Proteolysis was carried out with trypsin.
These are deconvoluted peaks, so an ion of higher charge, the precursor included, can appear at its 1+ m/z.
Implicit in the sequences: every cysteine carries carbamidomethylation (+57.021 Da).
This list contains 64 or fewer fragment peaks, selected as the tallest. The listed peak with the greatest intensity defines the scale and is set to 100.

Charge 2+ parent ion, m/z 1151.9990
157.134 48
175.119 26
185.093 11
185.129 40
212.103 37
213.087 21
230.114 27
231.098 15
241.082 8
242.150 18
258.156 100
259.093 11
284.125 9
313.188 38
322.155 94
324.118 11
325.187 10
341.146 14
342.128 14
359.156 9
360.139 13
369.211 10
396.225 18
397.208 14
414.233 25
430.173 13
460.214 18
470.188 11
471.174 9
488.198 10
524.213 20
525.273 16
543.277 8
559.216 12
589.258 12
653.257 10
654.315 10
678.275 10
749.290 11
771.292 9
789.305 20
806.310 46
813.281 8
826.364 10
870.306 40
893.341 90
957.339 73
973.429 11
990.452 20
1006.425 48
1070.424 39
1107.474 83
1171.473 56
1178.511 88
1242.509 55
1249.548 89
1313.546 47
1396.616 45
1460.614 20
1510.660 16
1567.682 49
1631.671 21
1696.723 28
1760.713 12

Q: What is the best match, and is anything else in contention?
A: ALQTEEGNFAATLSGCESDM(ox)R, high, 99%

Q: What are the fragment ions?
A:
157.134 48 a2
175.119 26 y1
185.093 11 n/a
185.129 40 b2
212.103 37 int(QT-H2O)
213.087 21 int(TE-H2O)
230.114 27 int(QT)
231.098 15 int(TE)
241.082 8 int(EE-H2O)
242.150 18 int(LQ)
258.156 100 y2-CH4SO
259.093 11 int(EE)
284.125 9 n/a
313.188 38 b3
322.155 94 y2
324.118 11 n/a
325.187 10 n/a
341.146 14 int(QTE-H2O)
342.128 14 int(TEE-H2O)
359.156 9 int(QTE)
360.139 13 int(TEE)
369.211 10 n/a
396.225 18 b4-H2O
397.208 14 b4-NH3
414.233 25 b4
430.173 13 n/a
460.214 18 y4-CH4SO
470.188 11 n/a
471.174 9 n/a
488.198 10 int(QTEE)
524.213 20 y4
525.273 16 n/a
543.277 8 b5
559.216 12 n/a
589.258 12 y5-CH4SO
653.257 10 y5
654.315 10 b6-H2O
678.275 10 n/a
749.290 11 y6-CH4SO
771.292 9 n/a
789.305 20 n/a
806.310 46 y7-CH4SO
813.281 8 y6
826.364 10 b8-NH3
870.306 40 y7
893.341 90 y8-CH4SO
957.339 73 y8
973.429 11 b9-NH3
990.452 20 b9
1006.425 48 y9-CH4SO
1070.424 39 y9
1107.474 83 y20-H2O^2+
1171.473 56 y10
1178.511 88 y11-CH4SO
1242.509 55 y11
1249.548 89 y12-CH4SO
1313.546 47 y12
1396.616 45 y13-CH4SO
1460.614 20 y13
1510.660 16 y14-CH4SO
1567.682 49 y15-CH4SO
1631.671 21 y15
1696.723 28 y16-CH4SO
1760.713 12 y16

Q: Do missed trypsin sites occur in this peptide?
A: It has none.